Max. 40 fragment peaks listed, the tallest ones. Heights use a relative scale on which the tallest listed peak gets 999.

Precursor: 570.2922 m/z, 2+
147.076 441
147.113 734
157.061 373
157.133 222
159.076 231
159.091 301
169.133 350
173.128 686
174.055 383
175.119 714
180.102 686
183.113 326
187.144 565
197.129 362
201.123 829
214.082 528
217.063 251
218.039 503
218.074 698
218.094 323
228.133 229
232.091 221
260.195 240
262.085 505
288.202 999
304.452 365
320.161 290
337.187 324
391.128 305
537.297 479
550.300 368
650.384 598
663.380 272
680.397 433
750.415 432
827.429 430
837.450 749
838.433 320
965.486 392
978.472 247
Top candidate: M[Oxidation]NEVISLW[Trp->Kynurenin]K
Match confidence: 0.90
Monoisotopic mass: 1138.5692 Da; Mass error: +0.5 ppm; Bond coverage: 6 of 8; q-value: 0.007; Precursor neutral mass: 1138.570 Da; Order taken from the database: M1-N2, S6-L7
Fragment assignments:
| m/z | ion |
|---|---|
| 147.113 | y1 |
| 650.384 | y5 |
| 262.085 | b2 |
| 537.297 | y4 |
| 337.187 | y2 |
| 391.128 | b3 |
| 159.091 | imm(W) |
| 320.161 | y2-NH3 |
Looks chimeric with: SSGASSIFDLR, charge 2, m/z 570.29; its peaks: y1 175.119, b3 232.091, y2 288.202, y4 550.300, y5 663.380, y6 750.415, y7 837.450

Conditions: Sample: Homo sapiens. The study tests a T2A self-cleaving peptide and a non-cleavable mutant as matched controls for TurboID proximity labeling, so that the protein of interest is present in both experimental and control setups. It is applied to find interactors of the glucocorticoid receptor and the SARS-CoV-2 nucleocapsid and NSP7 proteins in doxycycline-inducible human cells. Sample details: material: cells; extract: streptavidin pull-down of biotinylated proteins. Digestion enzyme: trypsin. MS instrument: Q Exactive HF. Where isotope peaks gave a fragment's charge, it was converted to its singly charged m/z.